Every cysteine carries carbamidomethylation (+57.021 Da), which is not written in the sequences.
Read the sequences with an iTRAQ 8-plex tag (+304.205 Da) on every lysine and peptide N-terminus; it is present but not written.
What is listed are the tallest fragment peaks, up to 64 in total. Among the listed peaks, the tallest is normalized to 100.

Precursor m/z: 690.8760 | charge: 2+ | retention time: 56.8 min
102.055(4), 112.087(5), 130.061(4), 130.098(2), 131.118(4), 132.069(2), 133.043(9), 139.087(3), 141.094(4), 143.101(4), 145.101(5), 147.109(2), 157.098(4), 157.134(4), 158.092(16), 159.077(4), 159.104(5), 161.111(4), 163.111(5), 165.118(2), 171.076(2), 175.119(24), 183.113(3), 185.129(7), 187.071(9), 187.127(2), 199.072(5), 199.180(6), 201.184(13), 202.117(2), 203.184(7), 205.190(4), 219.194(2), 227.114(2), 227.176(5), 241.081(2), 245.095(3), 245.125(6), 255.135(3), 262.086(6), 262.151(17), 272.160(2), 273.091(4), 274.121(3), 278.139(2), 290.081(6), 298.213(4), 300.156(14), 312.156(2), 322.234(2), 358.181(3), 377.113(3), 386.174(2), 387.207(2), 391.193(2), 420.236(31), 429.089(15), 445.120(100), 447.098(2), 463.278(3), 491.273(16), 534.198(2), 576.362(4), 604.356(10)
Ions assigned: Imm-E = 102.06 | Imm-R-NH3 = 112.09 | Imm-C(cam) = 133.04 | y1-NH3 = 158.09 | y1 = 175.12 | y2-NH3 = 245.13 | y2 = 262.15 | internal-ALL = 298.21 | internal-CES = 377.11 | internal-LLC = 387.21 | y3 = 391.19 | b1 = 420.24 | a2 = 463.28 | b2 = 491.27 | y4-NH3 = 534.20 | a3 = 576.36 | b3 = 604.36
Plausible peptides: {"DALLLCESR": "high, 99%"}
Modified residues: only the fixed ones
Elemental formula: C51[13C]7H101N16[15N]O19S
Theoretical neutral mass: 1379.7386 Da
Precursor error: -0.8 ppm
Bonds covered: 6 of 8
Neutral mass: 1379.737 Da
Residues whose order the peaks leave open: L4-C6

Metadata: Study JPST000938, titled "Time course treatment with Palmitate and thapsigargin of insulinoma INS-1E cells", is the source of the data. The sample was sourced from Rattus rattus. The sample: material: INS-1E insulinoma cells; strain: INS-1E. Peptides were produced with trypsin as the protease. Fragmentation by HCD; spectra measured on LTQ Orbitrap Velos.